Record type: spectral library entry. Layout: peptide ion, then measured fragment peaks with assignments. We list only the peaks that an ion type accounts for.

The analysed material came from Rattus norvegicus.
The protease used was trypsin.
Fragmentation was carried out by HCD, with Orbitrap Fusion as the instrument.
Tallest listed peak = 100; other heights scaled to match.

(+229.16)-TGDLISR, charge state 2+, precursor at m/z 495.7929
#1 m/z 158.092; rel_int 15; ion y(1)-NH3+
#2 m/z 175.119; rel_int 45; ion y(1)+
#3 m/z 201.123; rel_int 3; ion internal IS
#4 m/z 230.170; rel_int 34; ion whole tag
#5 m/z 244.140; rel_int 3; ion y(2)-H2O+
#6 m/z 245.124; rel_int 15; ion y(2)-NH3+
#7 m/z 262.151; rel_int 7; ion y(2)+
#8 m/z 286.140; rel_int 4; ion internal GDL
#9 m/z 303.223; rel_int 4; ion a(1)+
#10 m/z 331.218; rel_int 5; ion b(1)+
#11 m/z 358.209; rel_int 3; ion y(3)-NH3+
#12 m/z 360.244; rel_int 2; ion a(2)+
#13 m/z 375.236; rel_int 3; ion y(3)+
#14 m/z 388.240; rel_int 4; ion b(2)+
#15 m/z 470.309; rel_int 4; ion y(4)-H2O+
#16 m/z 486.788; rel_int 8; ion precursor-H2O++
#17 m/z 488.319; rel_int 43; ion y(4)+
#18 m/z 503.267; rel_int 100; ion b(3)+
#19 m/z 588.356; rel_int 6; ion a(4)+
#20 m/z 603.347; rel_int 2; ion y(5)+
#21 m/z 616.351; rel_int 46; ion b(4)+
#22 m/z 660.368; rel_int 6; ion y(6)+
#23 m/z 701.440; rel_int 6; ion a(5)+
#24 m/z 729.435; rel_int 9; ion b(5)+
Confidence: 0.99

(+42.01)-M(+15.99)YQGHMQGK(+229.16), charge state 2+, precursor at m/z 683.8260
#1 m/z 136.076; rel_int 100; ion imm Y
#2 m/z 158.093; rel_int 8; ion internal QG-CO
#3 m/z 167.093; rel_int 21; ion internal GH-CO
#4 m/z 186.088; rel_int 9; ion internal QG
#5 m/z 190.054; rel_int 54; ion b(1)+
#6 m/z 195.088; rel_int 34; ion internal GH
#7 m/z 230.171; rel_int 82; ion whole tag
#8 m/z 269.107; rel_int 8; ion internal HM
#9 m/z 289.119; rel_int 11; ion b(2)-CH4SO+
#10 m/z 292.130; rel_int 21; ion internal YQ
#11 m/z 326.129; rel_int 13; ion internal GHM
#12 m/z 349.151; rel_int 11; ion internal YQG
#13 m/z 376.277; rel_int 38; ion y(1)+
#14 m/z 415.233; rel_int 16; ion y(5)++
#15 m/z 433.299; rel_int 88; ion y(2)+
#16 m/z 454.187; rel_int 7; ion internal QGHM
#17 m/z 474.200; rel_int 10; ion b(4)-CH4SO+
#18 m/z 538.198; rel_int 9; ion b(4)+
#19 m/z 543.348; rel_int 10; ion y(3)-H2O+
#20 m/z 544.331; rel_int 30; ion y(3)-NH3+
#21 m/z 561.358; rel_int 77; ion y(3)+
#22 m/z 611.259; rel_int 15; ion b(5)-CH4SO+
#23 m/z 675.257; rel_int 8; ion b(5)+
#24 m/z 692.399; rel_int 100; ion y(4)+
#25 m/z 829.458; rel_int 18; ion y(5)+
#26 m/z 886.479; rel_int 31; ion y(6)+
#27 m/z 997.512; rel_int 9; ion y(7)-NH3+
Confidence: 0.99

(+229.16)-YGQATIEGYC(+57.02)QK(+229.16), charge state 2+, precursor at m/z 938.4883
#1 m/z 133.043; rel_int 2; ion imm C(cam)
#2 m/z 136.076; rel_int 5; ion imm Y
#3 m/z 186.087; rel_int 2; ion internal GQ
#4 m/z 187.144; rel_int 2; ion internal TI-CO
#5 m/z 215.139; rel_int 1; ion internal TI
#6 m/z 230.170; rel_int 100; ion whole tag
#7 m/z 257.124; rel_int 1; ion internal GQA
#8 m/z 289.097; rel_int 3; ion internal C(+57.02)Q
#9 m/z 300.155; rel_int 2; ion internal IEG
#10 m/z 365.239; rel_int 15; ion a(1)+
#11 m/z 376.276; rel_int 15; ion y(1)+
#12 m/z 381.123; rel_int 1; ion internal GYC(+57.02)
#13 m/z 393.234; rel_int 16; ion b(1)+
#14 m/z 422.260; rel_int 3; ion a(2)+
#15 m/z 450.255; rel_int 14; ion b(2)+
#16 m/z 487.308; rel_int 3; ion y(2)-NH3+
#17 m/z 504.335; rel_int 7; ion y(2)+
#18 m/z 550.319; rel_int 14; ion a(3)+
#19 m/z 578.314; rel_int 26; ion b(3)+
#20 m/z 621.356; rel_int 7; ion a(4)+
#21 m/z 649.351; rel_int 16; ion b(4)+
#22 m/z 664.365; rel_int 10; ion y(3)+
#23 m/z 722.403; rel_int 8; ion a(5)+
#24 m/z 732.389; rel_int 5; ion b(5)-H2O+
#25 m/z 750.398; rel_int 16; ion b(5)+
#26 m/z 827.429; rel_int 3; ion y(4)+
#27 m/z 835.487; rel_int 3; ion a(6)+
#28 m/z 836.490; rel_int 3; ion a(6)+ 13C
#29 m/z 845.472; rel_int 1; ion b(6)-H2O+
#30 m/z 863.483; rel_int 5; ion b(6)+
#31 m/z 884.449; rel_int 8; ion y(5)+
#32 m/z 992.523; rel_int 5; ion b(7)+
#33 m/z 993.527; rel_int 6; ion b(7)+ 13C
#34 m/z 1013.491; rel_int 5; ion y(6)+
#35 m/z 1049.544; rel_int 4; ion b(8)+
#36 m/z 1050.548; rel_int 5; ion b(8)+ 13C
#37 m/z 1126.578; rel_int 1; ion y(7)+
Confidence: 0.99

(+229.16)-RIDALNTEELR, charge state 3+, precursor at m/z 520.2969
#1 m/z 158.092; rel_int 7; ion y(1)-NH3+
#2 m/z 175.119; rel_int 23; ion y(1)+
#3 m/z 193.639; rel_int 11; ion b(1)++
#4 m/z 230.170; rel_int 5; ion whole tag
#5 m/z 231.098; rel_int 3; ion internal TE
#6 m/z 271.176; rel_int 7; ion y(2)-NH3+
#7 m/z 288.203; rel_int 31; ion y(2)+
#8 m/z 307.695; rel_int 100; ion b(3)++
#9 m/z 343.214; rel_int 9; ion b(4)++
#10 m/z 399.756; rel_int 7; ion b(5)++
#11 m/z 417.246; rel_int 11; ion y(3)+
#12 m/z 456.777; rel_int 21; ion b(6)++
#13 m/z 482.329; rel_int 4; ion b(2)-NH3+
#14 m/z 498.296; rel_int 8; ion b(7)-H2O++
#15 m/z 507.301; rel_int 10; ion b(7)++
#16 m/z 514.622; rel_int 5; ion precursor-NH3+++
#17 m/z 546.288; rel_int 8; ion y(4)+
#18 m/z 562.816; rel_int 4; ion b(8)-H2O++
#19 m/z 571.822; rel_int 17; ion b(8)++
#20 m/z 597.356; rel_int 26; ion b(3)-NH3+
#21 m/z 614.382; rel_int 8; ion b(3)+
#22 m/z 636.343; rel_int 12; ion b(9)++
#23 m/z 647.336; rel_int 12; ion y(5)+
#24 m/z 668.393; rel_int 19; ion b(4)-NH3+
#25 m/z 685.420; rel_int 4; ion b(4)+
#26 m/z 744.352; rel_int 8; ion y(6)-NH3+
#27 m/z 761.378; rel_int 16; ion y(6)+
#28 m/z 781.477; rel_int 5; ion b(5)-NH3+
#29 m/z 874.461; rel_int 5; ion y(7)+
#30 m/z 912.546; rel_int 5; ion b(6)+
#31 m/z 945.498; rel_int 17; ion y(8)+
Confidence: 0.99